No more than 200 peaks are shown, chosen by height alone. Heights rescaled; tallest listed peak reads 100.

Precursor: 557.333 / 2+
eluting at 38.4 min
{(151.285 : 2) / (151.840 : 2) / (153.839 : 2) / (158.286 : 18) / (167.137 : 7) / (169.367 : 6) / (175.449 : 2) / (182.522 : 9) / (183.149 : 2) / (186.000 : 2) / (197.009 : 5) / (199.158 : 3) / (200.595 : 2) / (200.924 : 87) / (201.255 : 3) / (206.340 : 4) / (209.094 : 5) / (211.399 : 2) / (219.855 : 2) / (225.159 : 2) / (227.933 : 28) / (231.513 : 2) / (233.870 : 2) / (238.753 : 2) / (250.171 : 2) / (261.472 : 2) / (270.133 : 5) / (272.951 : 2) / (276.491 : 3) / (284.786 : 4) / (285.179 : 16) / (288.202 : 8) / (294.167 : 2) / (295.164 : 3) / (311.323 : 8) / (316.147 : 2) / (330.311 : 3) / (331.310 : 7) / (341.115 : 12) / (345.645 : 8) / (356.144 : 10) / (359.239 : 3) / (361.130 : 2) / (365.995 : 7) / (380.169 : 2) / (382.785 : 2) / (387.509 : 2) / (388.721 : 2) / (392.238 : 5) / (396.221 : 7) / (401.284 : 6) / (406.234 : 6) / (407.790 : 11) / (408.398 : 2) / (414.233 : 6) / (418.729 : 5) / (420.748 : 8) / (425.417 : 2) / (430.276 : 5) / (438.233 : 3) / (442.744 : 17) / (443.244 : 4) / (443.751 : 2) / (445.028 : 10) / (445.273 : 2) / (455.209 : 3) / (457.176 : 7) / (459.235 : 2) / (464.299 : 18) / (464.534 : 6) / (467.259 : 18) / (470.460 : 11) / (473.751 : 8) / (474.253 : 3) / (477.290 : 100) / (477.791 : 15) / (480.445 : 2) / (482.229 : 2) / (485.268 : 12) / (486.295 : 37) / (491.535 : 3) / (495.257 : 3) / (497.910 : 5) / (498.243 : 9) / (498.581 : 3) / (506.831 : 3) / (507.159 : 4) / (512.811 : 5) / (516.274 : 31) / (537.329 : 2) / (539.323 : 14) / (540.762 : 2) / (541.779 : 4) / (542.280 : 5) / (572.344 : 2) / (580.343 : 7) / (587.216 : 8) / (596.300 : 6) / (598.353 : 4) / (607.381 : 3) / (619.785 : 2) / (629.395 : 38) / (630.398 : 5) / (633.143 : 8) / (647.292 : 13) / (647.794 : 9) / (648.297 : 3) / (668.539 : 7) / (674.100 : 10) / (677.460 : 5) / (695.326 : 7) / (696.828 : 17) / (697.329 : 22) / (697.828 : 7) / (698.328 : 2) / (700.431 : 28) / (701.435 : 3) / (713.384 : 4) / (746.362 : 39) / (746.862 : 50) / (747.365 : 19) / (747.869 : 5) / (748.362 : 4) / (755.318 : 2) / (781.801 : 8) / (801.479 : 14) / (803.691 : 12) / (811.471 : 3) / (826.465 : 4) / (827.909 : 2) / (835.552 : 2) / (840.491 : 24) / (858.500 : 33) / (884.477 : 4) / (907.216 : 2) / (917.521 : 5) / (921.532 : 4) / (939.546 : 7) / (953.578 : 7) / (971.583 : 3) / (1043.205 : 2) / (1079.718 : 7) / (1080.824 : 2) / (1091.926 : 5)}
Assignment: AALGTAIDLIR - 99%
Mods: none
Elemental formula: C49H88N14O15
Monoisotopic mass: 1112.6554 Da
Explained intensity: 33%
Cleavages seen: 9 of 10
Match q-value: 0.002
Measured neutral mass: 1112.651 Da
Termini: one end was not made by the enzyme
What each peak is: 288.202: y2 | 392.238: y7-H2O^2 | 396.221: b5-H2O | 401.284: y3 | 414.233: b5 | 420.748: y8-H2O^2 | 467.259: b6-H2O | 477.290: y9-H2O^2 | 477.791: y9-H2O^2+i | 485.268: b6 | 486.295: y9^2 | 512.811: y10-H2O^2 | 580.343: b7-H2O | 598.353: b7 | 629.395: y5 | 630.398: y5+i | 700.431: y6 | 701.435: y6+i | 713.384: b8 | 801.479: y7 | 826.465: b9 | 840.491: y8-H2O | 858.500: y8 | 921.532: b10-H2O | 939.546: b10 | 953.578: y9-H2O | 971.583: y9

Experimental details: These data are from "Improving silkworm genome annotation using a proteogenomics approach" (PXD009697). The sample was obtained from Bombyx mori. Digested with trypsin. The measurements were made on LTQ Orbitrap.